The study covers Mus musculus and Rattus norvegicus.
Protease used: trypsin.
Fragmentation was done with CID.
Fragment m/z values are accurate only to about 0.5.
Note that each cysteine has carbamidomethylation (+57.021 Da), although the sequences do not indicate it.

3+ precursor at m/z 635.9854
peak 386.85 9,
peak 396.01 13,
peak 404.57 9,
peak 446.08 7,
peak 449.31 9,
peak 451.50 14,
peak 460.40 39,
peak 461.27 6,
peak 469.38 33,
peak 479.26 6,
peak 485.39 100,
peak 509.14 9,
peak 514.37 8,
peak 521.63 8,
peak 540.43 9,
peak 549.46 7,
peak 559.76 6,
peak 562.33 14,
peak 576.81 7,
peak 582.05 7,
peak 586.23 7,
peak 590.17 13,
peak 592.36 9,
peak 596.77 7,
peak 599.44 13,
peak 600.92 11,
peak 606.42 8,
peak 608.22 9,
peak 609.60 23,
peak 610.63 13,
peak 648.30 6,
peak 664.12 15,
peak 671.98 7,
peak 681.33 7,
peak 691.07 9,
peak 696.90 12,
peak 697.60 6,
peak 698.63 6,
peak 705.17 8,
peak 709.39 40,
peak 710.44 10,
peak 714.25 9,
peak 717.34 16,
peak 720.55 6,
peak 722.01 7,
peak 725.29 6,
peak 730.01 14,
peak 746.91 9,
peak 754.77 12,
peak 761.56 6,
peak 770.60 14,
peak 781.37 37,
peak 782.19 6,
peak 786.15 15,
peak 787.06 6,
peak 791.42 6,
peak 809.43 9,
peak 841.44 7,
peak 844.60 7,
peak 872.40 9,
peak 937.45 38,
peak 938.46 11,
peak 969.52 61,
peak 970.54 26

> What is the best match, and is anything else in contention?
TQHFPPTQPYFITNSK - 99%

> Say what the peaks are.
449.31 y(4) | 460.40 b(8)-H2O^2+ | 469.38 b(8)^2+ | 485.39 y(8)^2+ | 514.37 b(4) | 549.46 y(9)^2+ | 562.33 y(5) | 599.44 b(10)^2+ | 648.30 y(11)^2+ | 696.90 y(12)^2+ | 709.39 y(6) | 710.44 y(6) isotope | 770.60 y(13)^2+ | 791.42 b(7)-H2O | 809.43 b(7) | 872.40 y(7) | 937.45 b(8) | 938.46 b(8) isotope | 969.52 y(8) | 970.54 y(8) isotope

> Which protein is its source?
Protein shisa-9 (Shisa9, Q9CZN4, Mus musculus), residues 404 to 419; number of other genes with the same peptide: 1.

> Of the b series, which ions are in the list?
b4, b7, b8 and b10.